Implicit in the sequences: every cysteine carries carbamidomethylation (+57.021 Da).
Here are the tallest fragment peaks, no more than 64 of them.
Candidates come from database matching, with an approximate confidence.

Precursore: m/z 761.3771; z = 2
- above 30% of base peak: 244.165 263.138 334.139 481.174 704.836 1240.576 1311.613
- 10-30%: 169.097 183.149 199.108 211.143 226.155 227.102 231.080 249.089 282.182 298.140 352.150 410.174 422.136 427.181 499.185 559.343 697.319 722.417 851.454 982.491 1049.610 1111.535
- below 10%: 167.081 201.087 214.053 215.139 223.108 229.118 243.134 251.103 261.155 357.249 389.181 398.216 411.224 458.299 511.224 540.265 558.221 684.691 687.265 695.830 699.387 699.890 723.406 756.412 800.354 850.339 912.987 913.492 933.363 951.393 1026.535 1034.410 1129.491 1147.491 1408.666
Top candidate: LPAEEMEYTTLPK, almost certain
Modifications: none
Formula: C68H108N14O23S
Calculated mass: 1520.7432 Da
Precursor mass error: -2.4 ppm
Bonds covered: 11 of 12
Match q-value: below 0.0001
Source protein: Fructose-1,6-bisphosphate aldolase/phosphatase (fbp, O67659)
Measured neutral mass: 1520.740 Da
Order not fixed by the main ion series: P12-K13
Annotated peaks: 169.097: int PA, 183.149: a2, 201.087: int AE, 211.143: b2, 215.139: int TL, 226.155: y2-H2O, 244.165: y2, 282.182: b3, 298.140: int PAE, 357.249: y3, 411.224: b4, 427.181: int PAEE, 458.299: y4, 540.265: b5, 558.221: int PAEEM, 559.343: y5, 687.265: int PAEEME, 695.830: y12-H2O^2, 704.836: y12^2, 800.354: b7, 851.454: y7, 982.491: y8, 1111.535: y9, 1147.491: b10-H2O, 1240.576: y10, 1311.613: y11, 1408.666: y12

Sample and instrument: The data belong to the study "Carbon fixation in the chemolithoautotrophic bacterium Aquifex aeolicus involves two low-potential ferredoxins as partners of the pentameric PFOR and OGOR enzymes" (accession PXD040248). Biological source: Aquifex aeolicus. Experimental condition: strain: VF5; material: cells; medium: SME mineral medium with thiosulfate under H2/CO2; time: late exponential phase; extract: total protein extract (5% SDS), S-Trap digestion. The digestion used trypsin. Spectra were recorded on Q Exactive using HCD fragmentation.